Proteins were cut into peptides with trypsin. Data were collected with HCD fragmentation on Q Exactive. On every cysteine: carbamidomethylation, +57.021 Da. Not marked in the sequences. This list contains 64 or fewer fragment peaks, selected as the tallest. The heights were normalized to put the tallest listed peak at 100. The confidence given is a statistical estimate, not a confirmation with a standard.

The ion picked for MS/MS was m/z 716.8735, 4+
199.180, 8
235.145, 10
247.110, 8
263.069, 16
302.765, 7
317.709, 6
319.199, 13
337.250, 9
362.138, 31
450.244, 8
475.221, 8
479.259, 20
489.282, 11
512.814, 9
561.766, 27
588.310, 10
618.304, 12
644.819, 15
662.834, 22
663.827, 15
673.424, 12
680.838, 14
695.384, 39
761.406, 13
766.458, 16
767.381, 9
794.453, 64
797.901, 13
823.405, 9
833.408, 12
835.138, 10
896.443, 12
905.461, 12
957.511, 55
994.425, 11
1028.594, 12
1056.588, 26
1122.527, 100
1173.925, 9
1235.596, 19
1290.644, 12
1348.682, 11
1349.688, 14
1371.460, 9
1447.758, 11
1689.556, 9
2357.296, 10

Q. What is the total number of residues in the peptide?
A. Its length is 24 residues.

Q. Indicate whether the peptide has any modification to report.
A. Yes, as follows: oxidation on M12.

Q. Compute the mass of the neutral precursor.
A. Subtract 1.00728 from the m/z and multiply the result by 4: 2863.465 Da.

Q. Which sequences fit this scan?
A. {"QERPLAVYVVDM(+15.99)VLLPEEMFGERK": "very strong, 99%"}

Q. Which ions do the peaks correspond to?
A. internal M(+15.99)V 247.110, internal DM(+15.99) 263.069, internal VDM(+15.99) 362.138, y11^3 450.244, internal DM(+15.99)VL 475.221, b8^2 479.259, y4 489.282, y9^2 561.766, y10^2 618.304, b6 695.384, a7 766.458, y6 767.381, b7 794.453, y13^2 797.901, y7 896.443, b8 957.511, a9 1028.594, b9 1056.588, y9 1122.527, y10 1235.596, y11 1348.682, y11 13C 1349.688, y12 1447.758

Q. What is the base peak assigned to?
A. That peak, m/z 1122.527, is y9: the last 9 residues (PEEMFGERK), charge 1+.